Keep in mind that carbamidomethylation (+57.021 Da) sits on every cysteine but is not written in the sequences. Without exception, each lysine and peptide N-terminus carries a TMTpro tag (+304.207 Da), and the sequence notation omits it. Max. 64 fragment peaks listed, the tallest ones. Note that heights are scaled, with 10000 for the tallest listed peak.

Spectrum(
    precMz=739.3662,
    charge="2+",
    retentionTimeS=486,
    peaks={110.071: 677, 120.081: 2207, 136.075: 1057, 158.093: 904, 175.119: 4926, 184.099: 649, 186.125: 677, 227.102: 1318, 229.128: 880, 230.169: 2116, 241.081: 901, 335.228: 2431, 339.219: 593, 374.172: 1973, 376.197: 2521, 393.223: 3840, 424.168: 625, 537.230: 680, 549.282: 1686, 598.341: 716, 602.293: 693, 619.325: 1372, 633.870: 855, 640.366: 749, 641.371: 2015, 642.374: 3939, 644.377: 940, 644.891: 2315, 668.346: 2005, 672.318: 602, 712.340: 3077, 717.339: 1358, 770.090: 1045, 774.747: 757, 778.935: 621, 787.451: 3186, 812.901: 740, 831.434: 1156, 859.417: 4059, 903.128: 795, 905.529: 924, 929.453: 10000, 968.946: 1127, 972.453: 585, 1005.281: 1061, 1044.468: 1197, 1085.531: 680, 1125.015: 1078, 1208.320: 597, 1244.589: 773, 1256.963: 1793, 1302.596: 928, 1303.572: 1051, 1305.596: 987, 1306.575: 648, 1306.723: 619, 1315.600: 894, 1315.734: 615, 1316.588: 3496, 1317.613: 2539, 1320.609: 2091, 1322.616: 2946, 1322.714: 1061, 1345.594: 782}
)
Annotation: immonium F at 120.081, immonium Y at 136.075, y1-NH3 at 158.093, y1 at 175.119, y2-NH3 at 229.128, internal-FPE at 374.172, y3-NH3 at 376.197, y3 at 393.223, b2 at 549.282, y5-NH3 at 602.293, y5 at 619.325, b3 at 712.340, b4 at 859.417, y7 at 929.453, y8 at 1044.468, b6 at 1085.531
Putative peptide: EDYFPEFAR
Confidence: confident, 99%
Close rivals: n/a
Formula: C63[13C]7H97N13[15N]2O20
Precursor mass error: -2.1 ppm
Explained intensity: 40%
Backbone bonds with an ion: 6 of 8
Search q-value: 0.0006
Neutral mass: 1476.718 Da
Specificity: one end was not made by the enzyme
Residues whose order the peaks leave open: P5-E6, F7-A8

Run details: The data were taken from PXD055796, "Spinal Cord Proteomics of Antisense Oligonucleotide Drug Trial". Organism(s): Homo sapiens. The sample: run type: fraction series; material: spinal cord tissue; extract: high-pH reversed-phase peptide fraction; fraction: 56. Digest: trypsin. Instrument: Orbitrap Astral, HCD.